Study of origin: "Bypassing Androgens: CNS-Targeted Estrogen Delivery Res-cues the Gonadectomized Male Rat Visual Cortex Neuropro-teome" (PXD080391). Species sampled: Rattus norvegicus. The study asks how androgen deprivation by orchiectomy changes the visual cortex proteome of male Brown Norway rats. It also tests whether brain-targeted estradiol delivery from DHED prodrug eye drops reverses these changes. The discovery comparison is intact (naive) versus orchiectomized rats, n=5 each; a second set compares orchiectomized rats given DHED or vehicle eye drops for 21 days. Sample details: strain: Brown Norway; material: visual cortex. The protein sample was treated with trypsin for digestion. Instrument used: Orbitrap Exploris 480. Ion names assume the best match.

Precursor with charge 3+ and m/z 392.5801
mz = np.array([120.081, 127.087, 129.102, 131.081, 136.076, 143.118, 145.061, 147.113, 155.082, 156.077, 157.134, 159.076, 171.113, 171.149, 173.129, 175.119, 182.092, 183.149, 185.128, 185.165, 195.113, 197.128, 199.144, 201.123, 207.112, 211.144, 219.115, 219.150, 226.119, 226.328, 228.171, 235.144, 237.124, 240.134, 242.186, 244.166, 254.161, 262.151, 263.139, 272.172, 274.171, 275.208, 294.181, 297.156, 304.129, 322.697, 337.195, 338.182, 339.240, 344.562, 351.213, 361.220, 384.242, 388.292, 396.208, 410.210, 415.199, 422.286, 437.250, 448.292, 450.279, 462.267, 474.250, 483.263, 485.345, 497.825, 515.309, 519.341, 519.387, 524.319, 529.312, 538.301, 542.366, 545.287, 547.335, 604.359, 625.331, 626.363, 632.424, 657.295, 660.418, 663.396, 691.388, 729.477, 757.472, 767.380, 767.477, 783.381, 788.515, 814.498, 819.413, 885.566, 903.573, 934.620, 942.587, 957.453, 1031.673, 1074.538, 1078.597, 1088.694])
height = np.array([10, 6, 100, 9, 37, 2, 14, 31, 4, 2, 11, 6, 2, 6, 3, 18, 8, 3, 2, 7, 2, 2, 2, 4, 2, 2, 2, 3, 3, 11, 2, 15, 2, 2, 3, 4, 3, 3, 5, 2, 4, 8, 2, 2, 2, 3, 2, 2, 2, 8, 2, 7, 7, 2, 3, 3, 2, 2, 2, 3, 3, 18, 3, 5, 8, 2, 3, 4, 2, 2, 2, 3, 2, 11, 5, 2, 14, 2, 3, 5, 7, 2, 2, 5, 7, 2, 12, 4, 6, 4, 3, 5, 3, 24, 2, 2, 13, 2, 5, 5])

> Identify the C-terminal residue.
It is lysine (K).

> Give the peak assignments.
{"y1 +K": 147.11, "y2 +K": 275.21, "y3 +L": 388.29, "y4 +P": 485.35, "y8": 934.62, "y9 +P": 1031.67, "y9 3+": 344.56, "y10 +G": 1088.69, "b2 +SG": 145.06, "b7": 691.39, "b10 2+ +PLK": 515.31, "y1-H2O": 129.10, "b7-H2O 2+": 337.20, "a7": 663.40}

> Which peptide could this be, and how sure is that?
SGPPRPVPLKK
Estimated confidence: near certain